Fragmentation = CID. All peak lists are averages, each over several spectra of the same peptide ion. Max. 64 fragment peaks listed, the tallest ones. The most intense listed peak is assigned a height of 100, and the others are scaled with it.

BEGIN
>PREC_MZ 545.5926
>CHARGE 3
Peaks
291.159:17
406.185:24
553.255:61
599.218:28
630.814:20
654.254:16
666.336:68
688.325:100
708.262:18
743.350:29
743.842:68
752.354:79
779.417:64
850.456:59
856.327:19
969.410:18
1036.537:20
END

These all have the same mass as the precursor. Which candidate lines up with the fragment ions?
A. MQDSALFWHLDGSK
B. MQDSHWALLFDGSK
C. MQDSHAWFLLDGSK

MQDSHWALLFDGSK, labeled B. A count of matched b and y ions gives 5 for A, 13 for B and 9 for C.

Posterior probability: 99%
Labelled peaks:
y12++ 688.325
y13++ 752.354
y6 666.336
y13-NH3++ 743.842
y7 779.417
y5 553.255
y8 850.456
y13-H2O++ 743.350
b5 599.218
y4 406.185
y11++ 630.814
y9 1036.537
b7 856.327
b8 969.410
y3 291.159